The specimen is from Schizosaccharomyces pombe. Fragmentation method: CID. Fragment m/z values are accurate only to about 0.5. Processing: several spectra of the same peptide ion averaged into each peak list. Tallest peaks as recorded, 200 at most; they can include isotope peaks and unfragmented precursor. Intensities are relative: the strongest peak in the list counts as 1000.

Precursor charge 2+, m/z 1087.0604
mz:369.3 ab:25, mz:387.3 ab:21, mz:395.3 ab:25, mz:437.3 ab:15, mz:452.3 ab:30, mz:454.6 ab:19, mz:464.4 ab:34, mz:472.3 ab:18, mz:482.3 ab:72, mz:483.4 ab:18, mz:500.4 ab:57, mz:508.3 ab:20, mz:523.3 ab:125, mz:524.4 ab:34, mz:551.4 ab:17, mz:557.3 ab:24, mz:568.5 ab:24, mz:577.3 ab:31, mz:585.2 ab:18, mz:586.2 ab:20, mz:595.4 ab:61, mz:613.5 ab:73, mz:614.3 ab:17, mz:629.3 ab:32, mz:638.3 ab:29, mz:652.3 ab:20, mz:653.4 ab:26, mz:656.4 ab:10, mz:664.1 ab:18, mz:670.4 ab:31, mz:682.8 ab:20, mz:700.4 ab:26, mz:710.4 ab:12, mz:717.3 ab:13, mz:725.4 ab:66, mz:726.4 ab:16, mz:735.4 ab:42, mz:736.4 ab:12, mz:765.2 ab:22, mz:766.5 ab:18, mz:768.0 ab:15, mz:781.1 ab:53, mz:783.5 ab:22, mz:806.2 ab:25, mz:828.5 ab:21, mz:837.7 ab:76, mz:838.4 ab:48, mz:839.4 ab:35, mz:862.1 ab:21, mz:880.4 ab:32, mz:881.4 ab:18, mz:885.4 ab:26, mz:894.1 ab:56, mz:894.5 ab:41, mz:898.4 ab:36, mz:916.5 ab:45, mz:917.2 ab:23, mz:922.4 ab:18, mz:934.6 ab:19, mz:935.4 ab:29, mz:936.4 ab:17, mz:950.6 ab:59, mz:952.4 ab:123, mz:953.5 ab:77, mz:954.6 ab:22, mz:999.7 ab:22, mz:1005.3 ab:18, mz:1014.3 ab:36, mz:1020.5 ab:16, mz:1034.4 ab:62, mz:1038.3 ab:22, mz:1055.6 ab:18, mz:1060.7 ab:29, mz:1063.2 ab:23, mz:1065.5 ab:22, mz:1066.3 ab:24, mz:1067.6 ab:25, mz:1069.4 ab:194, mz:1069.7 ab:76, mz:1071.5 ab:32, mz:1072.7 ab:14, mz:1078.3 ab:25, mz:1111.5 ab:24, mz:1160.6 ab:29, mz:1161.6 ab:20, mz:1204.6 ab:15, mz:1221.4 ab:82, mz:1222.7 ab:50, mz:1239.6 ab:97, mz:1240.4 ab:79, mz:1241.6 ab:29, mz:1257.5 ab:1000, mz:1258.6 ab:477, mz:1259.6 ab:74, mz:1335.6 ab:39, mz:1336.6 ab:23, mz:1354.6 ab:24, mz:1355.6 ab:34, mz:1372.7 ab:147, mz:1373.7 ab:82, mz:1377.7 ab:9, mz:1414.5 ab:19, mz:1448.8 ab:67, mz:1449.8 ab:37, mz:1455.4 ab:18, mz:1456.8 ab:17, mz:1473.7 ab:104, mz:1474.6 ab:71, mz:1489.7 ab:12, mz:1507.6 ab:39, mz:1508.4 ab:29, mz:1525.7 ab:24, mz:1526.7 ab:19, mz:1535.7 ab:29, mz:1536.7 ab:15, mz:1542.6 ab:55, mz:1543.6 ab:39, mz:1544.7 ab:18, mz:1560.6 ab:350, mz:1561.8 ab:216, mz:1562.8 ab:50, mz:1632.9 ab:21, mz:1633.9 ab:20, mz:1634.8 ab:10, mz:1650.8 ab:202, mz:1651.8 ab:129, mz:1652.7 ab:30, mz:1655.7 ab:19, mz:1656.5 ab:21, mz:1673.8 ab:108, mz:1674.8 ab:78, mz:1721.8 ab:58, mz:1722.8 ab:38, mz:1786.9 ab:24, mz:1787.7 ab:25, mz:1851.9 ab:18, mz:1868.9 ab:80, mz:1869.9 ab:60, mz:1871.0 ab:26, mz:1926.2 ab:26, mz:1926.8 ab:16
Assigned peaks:
| m/z | ion |
|---|---|
| 369.3 | b4-18 |
| 387.3 | b4 |
| 452.3 | y4 |
| 482.3 | b5-18 |
| 483.4 | b5-18+i |
| 500.4 | b5 |
| 523.3 | y5 |
| 524.4 | y5+i |
| 595.4 | b6-18 |
| 613.5 | b6 |
| 629.3 | y12(2+) |
| 638.3 | y6 |
| 700.4 | b7 |
| 725.4 | y7 |
| 726.4 | y7+i |
| 783.5 | b8-18 |
| 838.4 | y8 |
| 898.4 | b9-18 |
| 916.5 | b9 |
| 935.4 | y9-17 |
| 936.4 | y9-17+i |
| 952.4 | y9 |
| 953.5 | y9+i |
| 1071.5 | y10-18 |
| 1072.7 | y10-18+i |
| 1160.6 | y11 |
| 1161.6 | y11+i |
| 1239.6 | y12-18 |
| 1240.4 | y12-18+i |
| 1257.5 | y12 |
| 1258.6 | y12+i |
| 1335.6 | b13 |
| 1336.6 | b13+i |
| 1354.6 | y13-18 |
| 1355.6 | y13-17 |
| 1372.7 | y13 |
| 1373.7 | y13+i |
| 1448.8 | b14 |
| 1449.8 | b14+i |
| 1473.7 | y14 |
| 1474.6 | y14+i |
| 1535.7 | b15 |
| 1536.7 | b15+i |
| 1542.6 | y15-18 |
| 1560.6 | y15 |
| 1650.8 | b16 |
| 1651.8 | b16+i |
| 1673.8 | y16 |
| 1674.8 | y16+i |
| 1721.8 | b17 |
| 1722.8 | b17+i |
| 1786.9 | y17 |
| 1868.9 | b18 |
| 1869.9 | b18+i |
Candidate: SSVLLISTDPAHNLSDAFGTK
ID confidence: confident, 99%
Modified residues: none | Monoisotopic mass: 2172.1063 Da | Explained intensity: 63% | Protein match: ATPase get3 (get3, Q9P7F8) | Organism: Schizosaccharomyces pombe